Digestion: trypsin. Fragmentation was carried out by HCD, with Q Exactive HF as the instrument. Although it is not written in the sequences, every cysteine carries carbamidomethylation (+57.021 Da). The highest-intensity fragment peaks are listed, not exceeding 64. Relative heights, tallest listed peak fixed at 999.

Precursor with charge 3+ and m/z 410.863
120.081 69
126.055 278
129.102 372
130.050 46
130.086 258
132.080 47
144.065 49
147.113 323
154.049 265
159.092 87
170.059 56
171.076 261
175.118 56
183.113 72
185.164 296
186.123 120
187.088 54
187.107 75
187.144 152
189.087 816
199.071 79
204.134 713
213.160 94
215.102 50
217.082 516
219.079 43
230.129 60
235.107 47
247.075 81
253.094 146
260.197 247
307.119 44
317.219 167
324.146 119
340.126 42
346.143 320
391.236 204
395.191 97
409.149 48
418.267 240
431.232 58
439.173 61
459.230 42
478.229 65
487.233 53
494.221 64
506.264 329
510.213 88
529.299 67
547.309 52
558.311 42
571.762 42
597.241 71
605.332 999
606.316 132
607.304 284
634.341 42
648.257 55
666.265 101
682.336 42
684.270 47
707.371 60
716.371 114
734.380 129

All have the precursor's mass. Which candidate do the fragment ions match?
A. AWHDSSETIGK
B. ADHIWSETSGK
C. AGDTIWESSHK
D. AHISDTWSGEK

A, peptide AWHDSSETIGK. Count of matched b and y ions: 10 for A, 2 for B, 1 for C and 1 for D.

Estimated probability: 99%
Peak annotations: 147.113 (y1) | 204.134 (y2) | 317.219 (y3) | 418.267 (y4) | 547.309 (y5) | 634.341 (y6) | 487.233 (y9^2) | 510.213 (b4) | 597.241 (b5) | 684.270 (b6) | 129.102 (y1-H2O) | 130.086 (y1-NH3) | 186.123 (y2-H2O) | 187.107 (y2-NH3) | 529.299 (y5-H2O) | 478.229 (y9-H2O^2) | 571.762 (y10-NH3^2) | 189.087 (b3-H2O^2) | 666.265 (b6-H2O) | 230.129 (a2) | 340.126 (internal HDS) | 439.173 (internal WHD) | 159.092 (W immonium)